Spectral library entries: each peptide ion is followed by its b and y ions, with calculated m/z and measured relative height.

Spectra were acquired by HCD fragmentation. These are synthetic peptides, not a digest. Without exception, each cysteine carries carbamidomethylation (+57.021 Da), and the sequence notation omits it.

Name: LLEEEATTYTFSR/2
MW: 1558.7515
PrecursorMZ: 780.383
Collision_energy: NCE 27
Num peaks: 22
175.119 6 y1
227.175 71 b2
262.151 12 y2
356.218 27 b3
409.219 17 y3
485.261 16 b4
510.267 34 y4
602.778 1 y10^2+
614.303 10 b5
667.299 6 y11^2+
673.330 47 y5
685.340 8 b6
723.841 4 y12^2+
774.378 64 y6
786.388 5 b7
875.426 100 y7
887.436 1 b8
946.463 99 y8
1075.505 77 y9
1204.548 75 y10
1333.591 95 y11
1446.675 6 y12

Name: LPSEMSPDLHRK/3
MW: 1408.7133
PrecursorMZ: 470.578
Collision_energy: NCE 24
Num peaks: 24
147.113 1 y1
211.144 12 b2
220.640 2 y3^2+
277.182 27 y4^2+
298.176 2 b3
303.214 2 y2
383.222 8 y6^2+
426.738 7 y7^2+
427.219 10 b4
440.273 7 y3
492.258 12 y8^2+
553.357 6 y4
556.779 12 y9^2+
558.259 2 b5
600.296 100 y10^2+
632.311 1 b11^2+
645.291 2 b6
648.822 97 y11^2+
668.384 3 y5
765.437 11 y6
852.469 6 y7
857.371 8 b8
983.509 3 y8
1199.584 1 y10

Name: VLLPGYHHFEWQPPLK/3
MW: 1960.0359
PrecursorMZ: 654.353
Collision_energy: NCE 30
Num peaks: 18
147.113 3 y1
213.160 85 b2
260.197 2 y2
326.244 7 b3
357.250 6 y3
454.302 65 y4
582.361 2 y5
591.309 6 y9^2+
659.838 8 y10^2+
741.370 3 y11^2+
768.440 6 y6
769.881 15 y12^2+
818.407 100 y13^2+
874.949 35 y14^2+
897.483 8 y7
931.491 3 y15^2+
1044.551 13 y8
1181.610 12 y9

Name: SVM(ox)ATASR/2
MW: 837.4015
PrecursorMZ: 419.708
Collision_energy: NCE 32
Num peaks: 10
175.119 16 y1
187.108 53 b2
262.151 11 y2
326.658 6 y6^2+
333.188 20 y3
334.143 14 b3
405.180 2 b4
434.236 44 y4
505.273 100 y5
652.308 71 y6

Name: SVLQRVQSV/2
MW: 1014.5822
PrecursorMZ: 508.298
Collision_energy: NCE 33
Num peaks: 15
118.086 7 y1
187.108 35 b2
205.118 18 y2
300.192 2 b3
333.177 2 y3
406.243 2 b7^2+
415.248 2 y7^2+
584.352 10 b5
588.346 15 y5
683.420 7 b6
716.405 41 y6
811.478 19 b7
829.489 100 y7
898.510 2 b8
928.557 1 y8

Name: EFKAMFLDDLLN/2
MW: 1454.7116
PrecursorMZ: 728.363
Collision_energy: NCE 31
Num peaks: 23
133.061 100 y1
246.145 71 y2
277.118 4 b2
359.229 3 y3
405.213 5 b3
434.225 2 b7^2+
476.250 14 b4
491.739 2 b8^2+
549.252 18 b9^2+
589.283 28 y5
605.794 4 b10^2+
607.291 18 b5
662.336 3 b11^2+
702.367 4 y6
754.359 15 b6
849.435 19 y7
867.443 17 b7
982.470 11 b8
1051.513 2 y9
1097.497 100 b9
1179.608 4 y10
1210.581 50 b10
1323.665 8 b11

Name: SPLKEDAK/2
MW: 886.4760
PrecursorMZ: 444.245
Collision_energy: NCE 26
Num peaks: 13
147.113 54 y1
185.092 22 b2
218.150 100 y2
298.176 7 b3
333.177 3 y3
352.203 5 y6^2+
400.729 43 y7^2+
462.219 20 y4
555.314 3 b5
590.314 30 y5
670.341 91 b6
703.398 33 y6
800.451 3 y7

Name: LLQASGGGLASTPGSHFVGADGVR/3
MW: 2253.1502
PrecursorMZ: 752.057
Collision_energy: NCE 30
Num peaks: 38
175.119 16 y1
227.175 61 b2
259.140 1 y5^2+
274.187 1 y2
331.209 80 y3
337.185 1 y7^2+
355.234 80 b3
426.271 22 b4
446.236 7 y4
479.249 8 y9^2+
513.303 6 b5
517.273 5 y5
522.765 4 y10^2+
551.275 4 y11^2+
570.325 1 b6
574.294 39 y6
599.802 100 y12^2+
627.346 1 b7
650.326 24 y13^2+
673.363 26 y7
693.842 26 y14^2+
729.360 45 y15^2+
785.902 10 y16^2+
797.452 1 b9
814.413 15 y17^2+
820.431 19 y8
842.924 14 y18^2+
871.434 32 y19^2+
914.950 48 y20^2+
950.469 39 y21^2+
957.490 11 y9
1014.498 10 y22^2+
1044.522 3 y10
1101.544 7 y11
1198.596 79 y12
1299.644 13 y13
1386.676 17 y14
1457.713 11 y15

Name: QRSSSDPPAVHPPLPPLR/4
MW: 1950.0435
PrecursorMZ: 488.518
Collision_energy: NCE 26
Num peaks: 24
175.119 2 y1
241.658 3 y4^2+
331.149 12 b6^2+
346.726 1 y6^2+
379.675 8 b7^2+
385.256 1 y3
395.253 32 y7^2+
398.577 6 y11^3+
430.928 71 y12^3+
459.231 3 b4
463.782 6 y8^2+
482.309 9 y4
513.316 1 y9^2+
546.263 7 b5
548.835 9 y10^2+
581.784 1 b11^2+
597.361 100 y11^2+
645.888 54 y12^2+
661.290 96 b6
692.445 8 y6
703.401 1 y13^2+
758.343 4 b7
789.498 29 y7
926.557 1 y8